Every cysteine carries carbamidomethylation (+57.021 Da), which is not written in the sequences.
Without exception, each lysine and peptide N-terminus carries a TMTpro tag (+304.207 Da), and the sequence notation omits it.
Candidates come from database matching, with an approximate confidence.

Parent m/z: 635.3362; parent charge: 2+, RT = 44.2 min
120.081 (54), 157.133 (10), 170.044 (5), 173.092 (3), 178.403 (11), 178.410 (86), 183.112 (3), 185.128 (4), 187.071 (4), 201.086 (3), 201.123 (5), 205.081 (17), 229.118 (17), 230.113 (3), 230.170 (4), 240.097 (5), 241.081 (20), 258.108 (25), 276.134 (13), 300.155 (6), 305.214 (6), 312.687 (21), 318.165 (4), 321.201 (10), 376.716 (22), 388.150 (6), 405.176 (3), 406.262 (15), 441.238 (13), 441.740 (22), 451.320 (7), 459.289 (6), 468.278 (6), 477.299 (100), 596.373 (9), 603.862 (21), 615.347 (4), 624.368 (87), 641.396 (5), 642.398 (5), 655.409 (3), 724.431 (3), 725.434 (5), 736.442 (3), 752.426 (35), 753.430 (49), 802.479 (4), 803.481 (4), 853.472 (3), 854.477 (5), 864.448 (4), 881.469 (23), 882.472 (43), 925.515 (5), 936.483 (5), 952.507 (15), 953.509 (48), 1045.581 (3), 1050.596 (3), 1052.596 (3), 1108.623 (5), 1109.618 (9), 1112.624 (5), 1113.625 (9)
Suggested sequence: TAFQEALDA [0.99]
Mods: only the fixed ones | Monoisotopic mass: 1268.6573 Da | Mass error: +0.4 ppm | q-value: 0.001 | Protein match: Thioredoxin (TXN, P10599) | Position in protein: 9-17
Annotated peaks: b2 = 477.30, b3 = 624.37, imm(F) = 120.08, b4 = 752.43, b5 = 881.47, y2 = 205.08, b6 = 952.51, b1 = 406.26, a3 = 596.37, y3-H2O = 300.16, b2-H2O = 459.29, tag ion = 305.21, y2-H2O = 187.07, b5-NH3 = 864.45, y3 = 318.17, a5 = 853.47, int(FQE) = 405.18, a4 = 724.43

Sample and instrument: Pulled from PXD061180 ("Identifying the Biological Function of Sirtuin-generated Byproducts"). Species sampled: Homo sapiens. Conditions of this sample: strain: HCT116; material: cell lysate; extract: soluble fraction after 48-58 °C heat gradient; multiplexed treatments: water control, O-acetyl-ADP-ribose, ADP-ribose, nicotinamide, NAD, AMP (1 mM each). Protein cleavage by trypsin. Fragmentation by HCD; spectra measured on Orbitrap Fusion Lumos.